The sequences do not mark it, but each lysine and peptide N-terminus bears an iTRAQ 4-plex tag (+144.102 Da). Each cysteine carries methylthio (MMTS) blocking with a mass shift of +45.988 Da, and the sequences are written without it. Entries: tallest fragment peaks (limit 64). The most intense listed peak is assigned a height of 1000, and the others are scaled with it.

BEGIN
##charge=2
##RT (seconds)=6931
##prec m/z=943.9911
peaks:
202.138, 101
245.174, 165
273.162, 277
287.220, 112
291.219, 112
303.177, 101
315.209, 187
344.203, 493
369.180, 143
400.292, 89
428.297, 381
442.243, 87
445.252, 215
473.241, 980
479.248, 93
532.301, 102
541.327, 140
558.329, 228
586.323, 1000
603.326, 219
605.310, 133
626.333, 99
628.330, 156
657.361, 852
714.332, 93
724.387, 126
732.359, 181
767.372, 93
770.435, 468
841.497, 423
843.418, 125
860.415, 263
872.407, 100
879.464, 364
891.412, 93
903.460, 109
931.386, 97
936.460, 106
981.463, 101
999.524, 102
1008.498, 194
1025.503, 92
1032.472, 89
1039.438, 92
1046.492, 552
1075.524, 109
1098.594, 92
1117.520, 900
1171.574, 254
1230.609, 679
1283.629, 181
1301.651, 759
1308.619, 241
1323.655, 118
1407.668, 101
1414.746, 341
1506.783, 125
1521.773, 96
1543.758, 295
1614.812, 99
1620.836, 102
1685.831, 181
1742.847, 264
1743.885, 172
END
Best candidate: GAAELALAWQEAQTAGR - secure
Modified residues: only the fixed ones
Formula: C79[13C]3H131N24[15N]O26
Theoretical neutral mass: 1885.9768 Da
Backbone bonds with an ion: 12 of 16
Protein: Formate-dependent phosphoribosylglycinamide formyltransferase (purT, A0A2W1K090)
Location: 170-186
Measured neutral mass: 1885.968 Da
Order not fixed by the main ion series: A12-T14, A15-R17
Annotation: y3 = 303.177; y6 = 603.326; y7 = 732.359; y8 = 860.415; y9 = 1046.492; y10 = 1117.520; y11 = 1230.609; y12 = 1301.651; y13 = 1414.746; y14 = 1543.758; y15 = 1614.812; y16 = 1685.831; y16²⁺ = 843.418; b2 = 273.162; b3 = 344.203; b4 = 473.241; b5 = 586.323; b6 = 657.361; b7 = 770.435; b8 = 841.497; y12-H2O = 1283.629; a2 = 245.174; a4 = 445.252; a5 = 558.329; internal ALAW = 442.243

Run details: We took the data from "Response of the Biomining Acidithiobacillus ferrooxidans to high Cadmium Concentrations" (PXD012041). Source species: Acidithiobacillus ferrooxidans ATCC 53993. Proteins were cut into peptides with trypsin. Source instrument: TripleTOF 5600.